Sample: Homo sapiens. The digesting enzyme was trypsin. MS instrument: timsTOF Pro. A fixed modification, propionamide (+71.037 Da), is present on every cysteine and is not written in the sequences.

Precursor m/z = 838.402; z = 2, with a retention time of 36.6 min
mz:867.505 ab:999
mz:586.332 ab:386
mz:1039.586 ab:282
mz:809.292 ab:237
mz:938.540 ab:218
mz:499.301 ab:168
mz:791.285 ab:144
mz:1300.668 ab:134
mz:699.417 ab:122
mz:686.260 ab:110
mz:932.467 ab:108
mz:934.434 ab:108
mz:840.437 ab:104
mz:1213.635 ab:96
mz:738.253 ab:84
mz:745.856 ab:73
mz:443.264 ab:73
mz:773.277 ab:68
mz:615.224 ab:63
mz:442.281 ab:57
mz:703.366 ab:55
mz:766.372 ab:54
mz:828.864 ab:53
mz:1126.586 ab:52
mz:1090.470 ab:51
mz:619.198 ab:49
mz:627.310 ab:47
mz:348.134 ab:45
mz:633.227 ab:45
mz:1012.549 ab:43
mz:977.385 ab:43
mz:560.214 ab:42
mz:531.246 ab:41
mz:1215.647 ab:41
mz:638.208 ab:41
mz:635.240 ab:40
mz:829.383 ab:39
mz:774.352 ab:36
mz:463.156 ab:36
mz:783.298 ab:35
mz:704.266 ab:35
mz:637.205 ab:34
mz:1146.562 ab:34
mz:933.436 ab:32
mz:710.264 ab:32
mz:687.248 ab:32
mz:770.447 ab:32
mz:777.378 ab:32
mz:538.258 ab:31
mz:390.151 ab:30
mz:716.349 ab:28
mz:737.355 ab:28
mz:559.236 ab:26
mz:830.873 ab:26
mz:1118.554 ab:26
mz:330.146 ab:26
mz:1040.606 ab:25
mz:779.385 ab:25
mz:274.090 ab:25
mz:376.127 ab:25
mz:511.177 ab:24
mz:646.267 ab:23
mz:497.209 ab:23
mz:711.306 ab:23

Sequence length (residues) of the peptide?
Its length is 17 residues.

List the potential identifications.
GSGCSCTAPALSGPVAR, 99%

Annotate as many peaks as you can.
442.281 (y4) | 499.301 (y5) | 586.332 (y6) | 699.417 (y7) | 770.447 (y8) | 867.505 (y9) | 938.540 (y10) | 1039.586 (y11) | 1213.635 (y12) | 1300.668 (y13) | 766.372 (y15 2+) | 376.127 (b4) | 463.156 (b5) | 637.205 (b6) | 738.253 (b7) | 809.292 (b8) | 977.385 (b10) | 1090.470 (b11) | 619.198 (b6-H2O) | 791.285 (b8-H2O) | 348.134 (a4) | 710.264 (a7) | 829.383 (precursor-H2O 2+)

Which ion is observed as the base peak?
At m/z 867.505: y9, corresponding to the last 9 residues (PALSGPVAR), charge 1+.

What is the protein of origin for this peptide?
Brefeldin A-inhibited guanine nucleotide-exchange protein 3 (ARFGEF3, Q5TH69), residues 304 to 320.

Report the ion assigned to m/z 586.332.
Peak m/z 586.332 -> y6: the last 6 residues (SGPVAR), charge 1+.